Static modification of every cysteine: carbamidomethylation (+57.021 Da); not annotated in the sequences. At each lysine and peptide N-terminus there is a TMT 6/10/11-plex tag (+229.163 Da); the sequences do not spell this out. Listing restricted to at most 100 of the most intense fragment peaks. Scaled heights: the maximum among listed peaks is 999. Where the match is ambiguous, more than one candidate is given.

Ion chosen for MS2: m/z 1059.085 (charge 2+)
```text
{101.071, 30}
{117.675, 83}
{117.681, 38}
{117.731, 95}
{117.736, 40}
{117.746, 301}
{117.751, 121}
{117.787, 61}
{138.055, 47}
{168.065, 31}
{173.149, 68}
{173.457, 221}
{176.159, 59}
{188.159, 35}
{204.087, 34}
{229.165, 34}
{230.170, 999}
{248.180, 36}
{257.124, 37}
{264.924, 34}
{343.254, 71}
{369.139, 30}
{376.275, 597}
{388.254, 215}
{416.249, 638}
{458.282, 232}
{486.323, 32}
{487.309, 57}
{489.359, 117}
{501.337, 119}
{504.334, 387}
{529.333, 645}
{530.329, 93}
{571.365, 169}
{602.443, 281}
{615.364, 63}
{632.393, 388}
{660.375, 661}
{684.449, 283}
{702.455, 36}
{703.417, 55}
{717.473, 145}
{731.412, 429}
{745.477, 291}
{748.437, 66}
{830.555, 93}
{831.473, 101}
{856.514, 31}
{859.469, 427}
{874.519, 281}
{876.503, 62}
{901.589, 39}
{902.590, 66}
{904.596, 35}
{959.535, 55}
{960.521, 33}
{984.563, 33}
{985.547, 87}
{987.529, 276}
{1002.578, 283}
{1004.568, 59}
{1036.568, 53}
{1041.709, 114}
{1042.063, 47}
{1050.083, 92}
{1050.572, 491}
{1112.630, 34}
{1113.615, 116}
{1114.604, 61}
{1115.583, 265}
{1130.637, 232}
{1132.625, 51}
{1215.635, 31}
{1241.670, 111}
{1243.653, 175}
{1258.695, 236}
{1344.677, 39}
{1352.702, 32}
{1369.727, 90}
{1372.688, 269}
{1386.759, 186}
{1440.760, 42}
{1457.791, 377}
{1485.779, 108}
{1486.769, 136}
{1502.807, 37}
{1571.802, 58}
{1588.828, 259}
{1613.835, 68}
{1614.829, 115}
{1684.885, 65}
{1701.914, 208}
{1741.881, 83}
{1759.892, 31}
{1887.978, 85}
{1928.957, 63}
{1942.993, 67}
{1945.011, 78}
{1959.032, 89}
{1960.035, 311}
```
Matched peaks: [(101.071, "imm(Q)"), (230.170, "whole tag"), (257.124, "internal QQ"), (376.275, "y1"), (388.254, "a1"), (416.249, "b1"), (486.323, "y2-H2O"), (487.309, "y2-NH3"), (501.337, "a2"), (504.334, "y2"), (529.333, "b2"), (615.364, "y3-NH3"), (632.393, "y3"), (660.375, "b3"), (703.417, "a4"), (731.412, "b4"), (745.477, "y4"), (831.473, "a5"), (856.514, "y5-H2O"), (859.469, "b5"), (874.519, "y5"), (959.535, "a6"), (984.563, "y6-H2O"), (985.547, "y6-NH3"), (987.529, "b6"), (1002.578, "y6"), (1050.083, "prec-H2O++"), (1050.572, "prec-NH3++"), (1112.630, "y7-H2O"), (1113.615, "y7-NH3"), (1115.583, "b7"), (1130.637, "y7"), (1241.670, "y8-NH3"), (1243.653, "b8"), (1258.695, "y8"), (1369.727, "y9-NH3"), (1372.688, "b9"), (1386.759, "y9"), (1440.760, "y10-NH3"), (1457.791, "y10"), (1485.779, "b10"), (1571.802, "y11-NH3"), (1588.828, "y11"), (1613.835, "b11"), (1614.829, "b11 isotope"), (1684.885, "y12-NH3"), (1701.914, "y12"), (1741.881, "b12")]
Proposed sequence: WLMAQQQQELQQK
Confidence: confident, 99%
Other contenders: none
Modified residues: only the fixed ones | Matched intensity: 70% | Backbone bonds with an ion: 12 of 12 | From protein: Coiled-coil domain-containing protein 200 (CCDC200, A0A1B0GVQ3) | Species: Homo sapiens | Measured neutral mass: 2116.155 Da | Residues the ladder does not order: none

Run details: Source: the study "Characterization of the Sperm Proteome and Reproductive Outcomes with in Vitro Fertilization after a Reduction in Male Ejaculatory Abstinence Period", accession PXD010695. Species: Homo sapiens. Sample details: material: sperm from semen; clinical group: normal. The peptides result from digestion with trypsin. The instrument was Orbitrap Fusion, and the fragmentation method was HCD.